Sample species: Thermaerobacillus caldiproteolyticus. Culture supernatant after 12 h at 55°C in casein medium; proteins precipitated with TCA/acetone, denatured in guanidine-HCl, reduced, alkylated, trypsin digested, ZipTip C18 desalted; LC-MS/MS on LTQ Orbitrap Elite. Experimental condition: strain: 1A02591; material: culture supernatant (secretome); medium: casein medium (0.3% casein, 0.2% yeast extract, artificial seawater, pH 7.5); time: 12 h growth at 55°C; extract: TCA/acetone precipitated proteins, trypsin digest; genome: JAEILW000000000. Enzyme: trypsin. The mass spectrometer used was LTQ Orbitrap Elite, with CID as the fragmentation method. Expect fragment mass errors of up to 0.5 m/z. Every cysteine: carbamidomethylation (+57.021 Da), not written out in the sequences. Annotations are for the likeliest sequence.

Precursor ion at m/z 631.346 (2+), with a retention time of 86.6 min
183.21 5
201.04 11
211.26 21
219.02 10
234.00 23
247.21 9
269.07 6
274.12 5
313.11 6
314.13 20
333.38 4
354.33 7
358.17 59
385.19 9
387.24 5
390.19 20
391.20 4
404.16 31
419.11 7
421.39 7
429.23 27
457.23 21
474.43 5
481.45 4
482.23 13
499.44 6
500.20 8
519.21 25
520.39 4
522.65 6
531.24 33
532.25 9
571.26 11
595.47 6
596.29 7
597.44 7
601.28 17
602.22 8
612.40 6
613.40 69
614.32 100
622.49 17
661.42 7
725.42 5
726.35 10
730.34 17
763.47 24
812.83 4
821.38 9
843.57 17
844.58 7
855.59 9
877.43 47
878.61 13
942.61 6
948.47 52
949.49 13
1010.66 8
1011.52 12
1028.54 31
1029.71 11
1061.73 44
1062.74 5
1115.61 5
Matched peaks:
mz,ion
234.00,y2
333.38,y3
390.19,y4
519.21,y5
763.47,y7
877.43,y8
948.47,y9
1061.73,y10
531.24,y10^2
201.04,b2
314.13,b3
385.19,b4
499.44,b5
1028.54,b10
1115.61,b11
183.21,b2-H2O
481.45,b5-H2O
482.23,b5-NH3
612.40,b6-H2O
725.42,b7-H2O
726.35,b7-NH3
1010.66,b10-H2O
1011.52,b10-NH3
622.49,prec-H2O^2
391.20,y4 M+1
520.39,y5 M+1
878.61,y8 M+1
949.49,y9 M+1
1029.71,b10 M+1
1062.74,y10 M+1
Leading candidate: SLLANMIEGVSK (confidence 99%)
Modifications: none
Formula: C54H96N14O18S
Calculated mass: 1260.6748 Da
Intensity explained: 47%
Cleavages seen: 9 of 11
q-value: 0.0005
Source protein: Large ribosomal subunit protein uL6 (rplF, A0A7V9ZA12)
Residues: 70-81
Organism: Thermaerobacillus caldiproteolyticus
Measured neutral mass: 1260.677 Da
Order not shown by the fragments: S1-L2, M6-I7